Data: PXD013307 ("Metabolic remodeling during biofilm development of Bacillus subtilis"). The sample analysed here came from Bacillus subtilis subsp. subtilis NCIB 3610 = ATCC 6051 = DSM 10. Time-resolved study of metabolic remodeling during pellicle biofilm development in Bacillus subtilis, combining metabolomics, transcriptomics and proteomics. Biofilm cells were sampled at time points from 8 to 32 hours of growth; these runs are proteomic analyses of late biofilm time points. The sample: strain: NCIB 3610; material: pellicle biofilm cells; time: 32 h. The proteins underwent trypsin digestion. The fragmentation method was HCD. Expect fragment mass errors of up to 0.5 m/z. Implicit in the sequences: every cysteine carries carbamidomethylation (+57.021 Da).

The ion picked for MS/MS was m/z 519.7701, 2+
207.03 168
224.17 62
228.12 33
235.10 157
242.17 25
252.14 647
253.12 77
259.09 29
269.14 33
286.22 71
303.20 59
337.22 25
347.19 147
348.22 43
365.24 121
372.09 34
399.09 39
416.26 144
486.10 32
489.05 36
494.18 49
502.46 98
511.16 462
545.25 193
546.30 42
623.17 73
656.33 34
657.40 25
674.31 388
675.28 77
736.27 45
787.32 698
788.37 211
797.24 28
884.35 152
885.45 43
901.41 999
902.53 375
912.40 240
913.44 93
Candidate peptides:
#1 HNIEELQR: 99%
Elemental formula: C43H71N15O15; Theoretical neutral mass: 1037.5254 Da; Error: +0.2 ppm; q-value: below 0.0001; Protein's organism: Bacillus subtilis; Observed mass: 1037.526 Da
Matched peaks: {"303.20": "y2", "416.26": "y3", "545.25": "y4", "674.31": "y5", "787.32": "y6", "901.41": "y7", "252.14": "b2", "365.24": "b3", "494.18": "b4", "623.17": "b5", "736.27": "b6", "399.09": "y3-NH3", "656.33": "y5-H2O", "884.35": "y7-NH3", "235.10": "b2-NH3", "347.19": "b3-H2O", "224.17": "a2", "337.22": "a3", "546.30": "y4 M+1", "675.28": "y5 M+1", "788.37": "y6 M+1", "885.45": "y7-NH3 M+1", "902.53": "y7 M+1"}